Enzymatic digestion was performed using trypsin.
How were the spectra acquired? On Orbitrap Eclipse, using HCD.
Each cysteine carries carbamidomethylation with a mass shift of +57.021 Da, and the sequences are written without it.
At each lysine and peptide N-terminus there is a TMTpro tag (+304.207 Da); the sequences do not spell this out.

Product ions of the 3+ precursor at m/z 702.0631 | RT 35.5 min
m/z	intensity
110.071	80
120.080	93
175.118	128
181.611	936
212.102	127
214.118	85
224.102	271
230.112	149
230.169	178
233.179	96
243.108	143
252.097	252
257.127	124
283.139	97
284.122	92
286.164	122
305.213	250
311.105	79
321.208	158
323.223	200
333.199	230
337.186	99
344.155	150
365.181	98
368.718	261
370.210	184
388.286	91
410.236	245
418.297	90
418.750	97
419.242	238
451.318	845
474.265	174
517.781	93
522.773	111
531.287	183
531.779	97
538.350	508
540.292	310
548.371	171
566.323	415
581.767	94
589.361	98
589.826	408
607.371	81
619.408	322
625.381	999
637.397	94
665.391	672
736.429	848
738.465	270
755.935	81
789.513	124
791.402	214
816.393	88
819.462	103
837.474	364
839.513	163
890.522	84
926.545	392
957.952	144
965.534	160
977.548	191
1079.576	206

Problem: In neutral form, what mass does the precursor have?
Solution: 2103.167 Da, the result of (m/z minus 1.00728) times 3.

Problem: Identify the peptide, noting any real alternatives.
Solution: FNVATQNVSTLSSK
P(correct): 99%

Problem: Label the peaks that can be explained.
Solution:
120.080,Imm-F
212.102,int TQ-H2O
214.118,int NV
230.112,int TQ
243.108,int QN
305.213,whole tag
344.155,int TQN
451.318,y1
538.350,y2
566.323,b2
607.371,y3-H2O
625.381,y3
637.397,a3
665.391,b3
736.429,b4
738.465,y4
819.462,b5-H2O
837.474,b5
839.513,y5
926.545,y6
965.534,b6
1079.576,b7

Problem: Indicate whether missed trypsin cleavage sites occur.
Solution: None present.

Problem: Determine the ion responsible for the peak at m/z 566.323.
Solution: m/z: 566.323 | Ion: b2 | Description: the first 2 residues (FN), charge 1+

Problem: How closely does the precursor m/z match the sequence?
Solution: Calculated m/z 702.0680 implies an error of -7.0 ppm.